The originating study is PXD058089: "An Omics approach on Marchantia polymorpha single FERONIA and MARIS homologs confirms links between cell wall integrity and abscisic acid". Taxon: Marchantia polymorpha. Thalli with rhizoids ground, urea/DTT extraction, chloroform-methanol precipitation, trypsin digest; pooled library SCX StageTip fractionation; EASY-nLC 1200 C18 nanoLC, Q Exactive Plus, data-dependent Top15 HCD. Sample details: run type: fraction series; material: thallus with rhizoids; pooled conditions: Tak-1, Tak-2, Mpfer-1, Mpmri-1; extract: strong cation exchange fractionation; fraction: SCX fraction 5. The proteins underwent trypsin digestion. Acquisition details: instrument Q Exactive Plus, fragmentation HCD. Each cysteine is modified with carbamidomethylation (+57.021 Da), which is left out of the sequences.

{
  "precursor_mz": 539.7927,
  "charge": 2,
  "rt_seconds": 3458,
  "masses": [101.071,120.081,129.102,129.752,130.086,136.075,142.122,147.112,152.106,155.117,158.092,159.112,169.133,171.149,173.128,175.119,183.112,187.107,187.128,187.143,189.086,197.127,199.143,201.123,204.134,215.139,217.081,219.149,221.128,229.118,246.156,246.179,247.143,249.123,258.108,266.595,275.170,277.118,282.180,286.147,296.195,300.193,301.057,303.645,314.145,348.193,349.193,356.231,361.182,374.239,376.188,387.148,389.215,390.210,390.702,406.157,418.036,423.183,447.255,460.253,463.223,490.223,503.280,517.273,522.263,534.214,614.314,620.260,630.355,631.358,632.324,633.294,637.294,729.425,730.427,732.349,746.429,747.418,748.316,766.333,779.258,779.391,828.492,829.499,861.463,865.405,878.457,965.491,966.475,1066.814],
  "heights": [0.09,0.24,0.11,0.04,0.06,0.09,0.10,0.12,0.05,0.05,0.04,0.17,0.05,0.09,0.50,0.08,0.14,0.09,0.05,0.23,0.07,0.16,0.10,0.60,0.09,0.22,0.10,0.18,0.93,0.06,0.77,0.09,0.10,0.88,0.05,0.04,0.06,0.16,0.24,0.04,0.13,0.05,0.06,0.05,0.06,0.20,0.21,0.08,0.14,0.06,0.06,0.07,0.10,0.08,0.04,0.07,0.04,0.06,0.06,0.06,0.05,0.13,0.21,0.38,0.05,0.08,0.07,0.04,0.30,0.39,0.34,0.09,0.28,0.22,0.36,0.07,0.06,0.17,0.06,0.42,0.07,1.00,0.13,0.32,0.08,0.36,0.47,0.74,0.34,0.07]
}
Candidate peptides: {"ISVFEEQVK": 0.99}
Molecular formula: C49H79N11O16; Precursor mass error: +0.2 ppm; Explained intensity: 34%; Cleavages seen: 8 of 8; Observed mass: 1077.571 Da; Residues the ladder does not order: none
Matched peaks: 147.112 is y1, 246.179 is y2, 374.239 is y3, 503.280 is y4, 632.324 is y5, 779.391 is y6, 878.457 is y7, 965.491 is y8, 201.123 is b2, 300.193 is b3, 447.255 is b4, 129.102 is y1-H2O, 130.086 is y1-NH3, 356.231 is y3-H2O, 614.314 is y5-H2O, 183.112 is b2-H2O, 282.180 is b3-H2O, 173.128 is a2, 376.188 is internal VFE, 387.148 is internal EEQ, 406.157 is internal FEE, 534.214 is internal FEEQ, 101.071 is imm. Q, 120.081 is imm. F
Likely also present: TFVVIGAGGAGK, charge 2, m/z 538.81; its peaks: 204.134 is y2, 249.123 is b2, 275.170 is y3, 348.193 is b3, 389.215 is y5, 460.253 is y6, 517.273 is y7, 630.355 is y8, 729.425 is y9, 828.492 is y10